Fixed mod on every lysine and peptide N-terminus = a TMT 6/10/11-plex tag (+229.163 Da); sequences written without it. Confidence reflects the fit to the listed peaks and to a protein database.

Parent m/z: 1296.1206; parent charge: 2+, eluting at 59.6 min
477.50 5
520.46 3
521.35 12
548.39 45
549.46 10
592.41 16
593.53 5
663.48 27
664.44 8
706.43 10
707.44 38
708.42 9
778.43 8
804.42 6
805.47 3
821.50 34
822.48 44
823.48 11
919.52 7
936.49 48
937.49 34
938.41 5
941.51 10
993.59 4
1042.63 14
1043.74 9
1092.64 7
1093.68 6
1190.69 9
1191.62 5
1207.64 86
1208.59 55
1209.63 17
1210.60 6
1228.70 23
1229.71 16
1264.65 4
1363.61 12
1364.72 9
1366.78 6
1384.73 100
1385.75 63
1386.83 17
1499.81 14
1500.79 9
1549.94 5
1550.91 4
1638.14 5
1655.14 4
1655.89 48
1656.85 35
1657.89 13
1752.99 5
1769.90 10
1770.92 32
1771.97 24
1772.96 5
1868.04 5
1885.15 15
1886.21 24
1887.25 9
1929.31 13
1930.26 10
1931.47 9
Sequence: QYANDN(deam)GVDGVWTYDDATK
Match confidence: fairly high
Other contenders: QYAN(deam)DNGVDGVWTYDDATK (very low)
Modified residues: deamidation on N6 | Calculated mass: 2590.2229 Da | Precursor mass error: +1.4 ppm | Backbone bonds with an ion: 16 of 18 | Measured neutral mass: 2590.227 Da
Assigned peaks under the best match:
| m/z | ion |
|---|---|
| 477.50 | y2 |
| 521.35 | b2 |
| 548.39 | y3 |
| 549.46 | y3+i |
| 592.41 | b3 |
| 593.53 | b3+i |
| 663.48 | y4 |
| 706.43 | b4 |
| 778.43 | y5 |
| 804.42 | b5-NH3 |
| 805.47 | b5-NH3+i |
| 821.50 | b5 |
| 919.52 | b6-NH3 |
| 936.49 | b6 |
| 937.49 | b6+i |
| 941.51 | y6 |
| 993.59 | b7 |
| 1042.63 | y7 |
| 1043.74 | y7+i |
| 1092.64 | b8 |
| 1093.68 | b8+i |
| 1190.69 | b9-NH3 |
| 1191.62 | b9-NH3+i |
| 1207.64 | b9 |
| 1208.59 | b9+i |
| 1228.70 | y8 |
| 1229.71 | y8+i |
| 1264.65 | b10 |
| 1363.61 | b11 |
| 1364.72 | b11+i |
| 1366.78 | y10-H2O |
| 1384.73 | y10 |
| 1385.75 | y10+i |
| 1499.81 | y11 |
| 1500.79 | y11+i |
| 1549.94 | b12 |
| 1550.91 | b12+i |
| 1655.89 | y13 |
| 1656.85 | y13+i |
| 1752.99 | y14-H2O |
| 1770.92 | y14 |
| 1771.97 | y14+i |
| 1868.04 | y15-H2O |

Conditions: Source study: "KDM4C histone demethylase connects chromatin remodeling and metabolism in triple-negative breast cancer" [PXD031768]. Source species: Homo sapiens. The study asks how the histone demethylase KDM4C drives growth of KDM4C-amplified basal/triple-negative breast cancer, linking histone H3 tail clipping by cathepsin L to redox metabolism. The digesting enzyme was trypsin. The spectra come from LTQ Orbitrap Velos, and fragmentation was by CID. Fragments were measured at unit resolution, so match them within 0.5 m/z.